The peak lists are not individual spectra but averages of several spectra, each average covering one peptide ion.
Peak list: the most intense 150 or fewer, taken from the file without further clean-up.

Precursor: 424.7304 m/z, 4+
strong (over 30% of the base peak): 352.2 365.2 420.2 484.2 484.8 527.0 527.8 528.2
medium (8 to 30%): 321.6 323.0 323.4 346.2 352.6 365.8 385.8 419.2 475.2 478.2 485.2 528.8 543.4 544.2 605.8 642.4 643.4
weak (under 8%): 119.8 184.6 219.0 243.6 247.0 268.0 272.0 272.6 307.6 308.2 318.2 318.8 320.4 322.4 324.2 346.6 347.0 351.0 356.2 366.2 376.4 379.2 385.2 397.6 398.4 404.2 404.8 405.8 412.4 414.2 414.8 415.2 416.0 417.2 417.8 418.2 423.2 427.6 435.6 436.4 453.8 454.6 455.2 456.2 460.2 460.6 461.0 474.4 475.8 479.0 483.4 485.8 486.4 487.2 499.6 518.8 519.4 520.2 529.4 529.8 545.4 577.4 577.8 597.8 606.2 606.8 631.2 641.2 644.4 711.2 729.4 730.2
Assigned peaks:
- 318.2: b3
- 323.4: y8+++
- 352.2: y9+++
- 365.2: b8++
- 415.2: b4
- 420.2: p-H2O++++
- 484.2: y8++ or y14+++
- 527.8: y9++
- 543.4: b6
- 605.8: y11++
- 642.4: b7
- 729.4: b8
Putative peptide: VFAPAGVSPTVMNLHR
Estimated probability: 99%
Modified residues: none | Chemical formula: C76H122N22O20S | Calculated mass: 1694.8926 Da | Stretches of unproven order: V1-A3, P9-R16

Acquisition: Taxonomy: Danio rerio. Precursor fragmentation: CID. Fragments were measured at unit resolution, so match them within 0.5 m/z.